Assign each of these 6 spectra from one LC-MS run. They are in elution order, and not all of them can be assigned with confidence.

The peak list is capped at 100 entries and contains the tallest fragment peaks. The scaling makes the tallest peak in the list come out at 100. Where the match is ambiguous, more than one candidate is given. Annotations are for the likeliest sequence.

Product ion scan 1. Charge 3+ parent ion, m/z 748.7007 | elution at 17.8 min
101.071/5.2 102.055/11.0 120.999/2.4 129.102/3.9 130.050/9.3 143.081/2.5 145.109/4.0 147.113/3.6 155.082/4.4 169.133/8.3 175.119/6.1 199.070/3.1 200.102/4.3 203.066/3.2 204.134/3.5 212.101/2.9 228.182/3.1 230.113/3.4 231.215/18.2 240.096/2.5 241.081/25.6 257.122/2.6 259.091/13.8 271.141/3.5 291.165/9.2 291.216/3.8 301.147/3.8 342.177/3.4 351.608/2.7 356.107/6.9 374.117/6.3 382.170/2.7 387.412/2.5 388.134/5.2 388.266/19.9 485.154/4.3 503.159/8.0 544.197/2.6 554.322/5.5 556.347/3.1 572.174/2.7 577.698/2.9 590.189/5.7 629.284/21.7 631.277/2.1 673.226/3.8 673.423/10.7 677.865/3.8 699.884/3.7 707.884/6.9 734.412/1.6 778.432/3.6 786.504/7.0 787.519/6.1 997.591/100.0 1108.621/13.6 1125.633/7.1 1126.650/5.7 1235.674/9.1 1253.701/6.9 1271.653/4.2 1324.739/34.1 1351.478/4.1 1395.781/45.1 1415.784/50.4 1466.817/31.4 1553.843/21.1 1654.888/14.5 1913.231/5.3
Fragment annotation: y1 = 291.22 | y2 = 388.27 | y4 = 556.35 | y8 = 997.59 | y9 = 1125.63 | y10 = 1253.70 | y11 = 1324.74 | y12 = 1395.78 | y13 = 1466.82 | y14 = 1553.84 | y15 = 1654.89 | b1 = 130.05 | b2 = 259.09 | b3 = 388.13 | b4 = 503.16 | b5 = 590.19 | y9-NH3 = 1108.62 | y9-H2O(2+) = 554.32 | y10-H2O = 1235.67 | b2-H2O = 241.08 | b4-H2O = 485.15 | b5-H2O = 572.17 | b6-H2O = 673.23 | a1 = 102.06 | AA internal = 143.08 | AQ internal = 200.10 | DS internal = 203.07 | SAA-H2O internal = 212.10 | SAA internal = 230.11 | QQ internal = 257.12 | AAQ internal = 271.14 | SAAA internal = 301.15 | AAAQ internal = 342.18 | EED-H2O internal = 356.11 | EED internal = 374.12 | imm(Q) = 101.07 | whole tag = 145.11
Assignment: [Acetyl]-SEEDSTSAAAQQPTSRPAPK[iTRAQ4plex]
Assignment confidence: 99%

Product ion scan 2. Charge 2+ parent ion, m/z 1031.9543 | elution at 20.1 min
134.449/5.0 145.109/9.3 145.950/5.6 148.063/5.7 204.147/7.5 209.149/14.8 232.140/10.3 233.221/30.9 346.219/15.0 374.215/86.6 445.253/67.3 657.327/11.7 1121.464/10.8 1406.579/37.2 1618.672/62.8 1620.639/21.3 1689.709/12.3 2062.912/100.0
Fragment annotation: y12 = 1406.58 | y14 = 1618.67 | y15 = 1689.71 | b1 = 232.14 | b3 = 374.22 | b4 = 445.25 | b6 = 657.33 | a1 = 204.15 | a3 = 346.22 | parent = 2062.91 | whole tag = 145.11
Assignment: [iTRAQ4plex]-SAAAPDGAEEC[Methylthio]QQQQSPR
Assignment confidence: 60%

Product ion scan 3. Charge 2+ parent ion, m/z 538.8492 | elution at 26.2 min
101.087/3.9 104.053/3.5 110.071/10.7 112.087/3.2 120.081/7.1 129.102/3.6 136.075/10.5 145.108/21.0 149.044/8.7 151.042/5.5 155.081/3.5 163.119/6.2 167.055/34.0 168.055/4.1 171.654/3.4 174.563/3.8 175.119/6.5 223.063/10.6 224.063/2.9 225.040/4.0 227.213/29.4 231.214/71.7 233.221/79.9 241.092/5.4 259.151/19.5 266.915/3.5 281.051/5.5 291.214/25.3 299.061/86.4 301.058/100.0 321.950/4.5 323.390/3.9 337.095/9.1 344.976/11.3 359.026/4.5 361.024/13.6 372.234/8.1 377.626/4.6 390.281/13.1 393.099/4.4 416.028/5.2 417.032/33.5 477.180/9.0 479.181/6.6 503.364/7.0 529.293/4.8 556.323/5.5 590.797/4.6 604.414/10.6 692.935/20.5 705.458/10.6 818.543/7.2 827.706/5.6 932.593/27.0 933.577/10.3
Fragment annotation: y1 = 291.21 | y2 = 390.28 | y3 = 503.36 | y4 = 604.41 | y5 = 705.46 | y6 = 818.54 | b1 = 259.15 | b2 = 372.23 | b4-H2O = 556.32 | whole tag = 145.11
Assignment: [iTRAQ4plex]-NITTLVK[iTRAQ4plex]
Assignment confidence: 90%

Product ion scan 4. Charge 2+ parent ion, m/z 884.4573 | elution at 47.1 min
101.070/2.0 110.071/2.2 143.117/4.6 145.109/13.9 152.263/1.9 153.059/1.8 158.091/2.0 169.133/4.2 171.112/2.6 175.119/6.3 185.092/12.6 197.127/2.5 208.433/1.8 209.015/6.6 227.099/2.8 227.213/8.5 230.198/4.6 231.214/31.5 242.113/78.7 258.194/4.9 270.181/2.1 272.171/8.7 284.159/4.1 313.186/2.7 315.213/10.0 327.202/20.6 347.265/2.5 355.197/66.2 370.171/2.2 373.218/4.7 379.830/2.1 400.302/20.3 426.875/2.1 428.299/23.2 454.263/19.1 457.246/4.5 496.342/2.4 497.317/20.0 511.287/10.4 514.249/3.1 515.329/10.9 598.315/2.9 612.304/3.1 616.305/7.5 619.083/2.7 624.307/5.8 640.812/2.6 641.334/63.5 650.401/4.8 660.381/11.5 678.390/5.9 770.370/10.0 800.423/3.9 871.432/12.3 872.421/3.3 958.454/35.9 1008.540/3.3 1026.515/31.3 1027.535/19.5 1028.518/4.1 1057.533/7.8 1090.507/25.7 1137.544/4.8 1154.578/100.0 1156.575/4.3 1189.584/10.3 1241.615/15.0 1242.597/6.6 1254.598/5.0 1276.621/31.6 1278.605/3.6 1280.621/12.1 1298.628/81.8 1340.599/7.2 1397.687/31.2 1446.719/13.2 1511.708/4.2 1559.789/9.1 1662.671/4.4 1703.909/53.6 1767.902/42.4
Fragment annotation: y1 = 175.12 | y9 = 1090.51 | y11 = 1340.60 | b1 = 258.19 | b2 = 315.21 | b3 = 428.30 | b4 = 515.33 | b5 = 678.39 | y1-NH3 = 158.09 | y4-CH4SO = 457.25 | y7-CH4SO = 800.42 | y9-CH4SO = 1026.52 | y10-CH4SO = 1189.58 | y13-CH4SO = 1446.72 | b4-H2O = 497.32 | b5-H2O = 660.38 | a1 = 230.20 | a3 = 400.30 | a5 = 650.40 | parent = 1767.90 | imm(Q) = 101.07 | whole tag = 145.11
Assignment: [iTRAQ4plex]-LGISYPELTEM[Oxidation]QAR
Assignment confidence: 90%

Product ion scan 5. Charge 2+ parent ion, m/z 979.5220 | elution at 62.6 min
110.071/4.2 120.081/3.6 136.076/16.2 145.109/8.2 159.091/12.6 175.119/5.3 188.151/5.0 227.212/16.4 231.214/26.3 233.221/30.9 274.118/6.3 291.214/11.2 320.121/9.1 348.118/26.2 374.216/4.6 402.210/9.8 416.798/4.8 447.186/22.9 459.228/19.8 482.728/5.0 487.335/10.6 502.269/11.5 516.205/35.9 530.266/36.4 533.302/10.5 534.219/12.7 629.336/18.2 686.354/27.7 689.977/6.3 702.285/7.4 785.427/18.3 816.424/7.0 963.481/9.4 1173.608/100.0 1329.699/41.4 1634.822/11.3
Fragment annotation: y1 = 175.12 | y7 = 816.42 | y8 = 963.48 | y10 = 1173.61 | y12 = 1329.70 | b3 = 402.21 | b4 = 459.23 | b5 = 530.27 | b6 = 629.34 | b7 = 686.35 | b8 = 785.43 | a1 = 188.15 | a3 = 374.22 | a5 = 502.27 | imm(F) = 120.08 | imm(W) = 159.09 | whole tag = 145.11
Assignment: [iTRAQ4plex]-AGEGAVGVPLFQAQWGAR
Assignment confidence: 99%

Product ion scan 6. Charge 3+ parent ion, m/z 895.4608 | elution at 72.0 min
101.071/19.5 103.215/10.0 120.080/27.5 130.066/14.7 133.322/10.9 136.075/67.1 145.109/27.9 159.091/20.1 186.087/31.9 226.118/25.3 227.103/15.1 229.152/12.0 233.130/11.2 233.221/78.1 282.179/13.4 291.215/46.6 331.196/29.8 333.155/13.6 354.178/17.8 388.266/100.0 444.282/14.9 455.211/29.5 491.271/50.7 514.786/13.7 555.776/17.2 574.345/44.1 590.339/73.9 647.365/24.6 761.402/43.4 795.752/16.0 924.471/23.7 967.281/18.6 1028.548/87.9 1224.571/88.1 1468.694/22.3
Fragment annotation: y1 = 291.22 | y2 = 388.27 | y3 = 574.35 | y7 = 1028.55 | b4 = 491.27 | b5 = 590.34 | b6 = 647.37 | b7 = 761.40 | b8 = 924.47 | b11 = 1224.57 | NA internal = 186.09 | PE internal = 227.10 | PEID internal = 455.21 | imm(F) = 120.08 | imm(Y) = 136.08 | imm(W) = 159.09 | whole tag = 145.11
Assignment: [iTRAQ4plex]-FAGAVGNYNADVVAYPEIDWPK[iTRAQ4plex]
Assignment confidence: 90%

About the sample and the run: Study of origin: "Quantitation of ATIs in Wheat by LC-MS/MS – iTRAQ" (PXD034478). Species listed for the study: Triticum aestivum and Triticum turgidum subsp. durum. The proteins underwent trypsin digestion. Instrument used: Q Exactive HF.